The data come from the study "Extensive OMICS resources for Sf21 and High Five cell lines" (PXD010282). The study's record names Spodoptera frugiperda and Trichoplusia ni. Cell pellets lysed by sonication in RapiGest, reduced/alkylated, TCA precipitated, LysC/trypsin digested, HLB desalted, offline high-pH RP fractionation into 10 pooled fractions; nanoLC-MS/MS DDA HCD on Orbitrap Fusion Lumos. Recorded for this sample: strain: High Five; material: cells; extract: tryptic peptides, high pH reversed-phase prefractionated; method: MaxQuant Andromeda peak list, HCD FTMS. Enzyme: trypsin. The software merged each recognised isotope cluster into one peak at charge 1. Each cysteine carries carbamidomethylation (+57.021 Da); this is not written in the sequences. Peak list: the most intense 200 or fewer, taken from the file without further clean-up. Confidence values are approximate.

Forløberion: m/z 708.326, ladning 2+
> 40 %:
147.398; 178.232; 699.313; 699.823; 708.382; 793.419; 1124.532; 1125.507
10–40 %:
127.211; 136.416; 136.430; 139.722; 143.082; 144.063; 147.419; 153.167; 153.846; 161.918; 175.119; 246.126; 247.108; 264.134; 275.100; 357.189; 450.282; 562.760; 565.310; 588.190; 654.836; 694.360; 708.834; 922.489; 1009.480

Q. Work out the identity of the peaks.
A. 175.119 [y1+]; 264.134 [a2+]; 275.100 [b2-NH3+]; 450.282 [y3+]; 562.760 [y9++]; 565.310 [y4+]; 694.360 [y5+]; 699.313 [precursor-H2O++]; 793.419 [y6+]; 1009.480 [y8+]; 1124.532 [y9+]

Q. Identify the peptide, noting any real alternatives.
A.
* QYDSEVEDKFR: 99%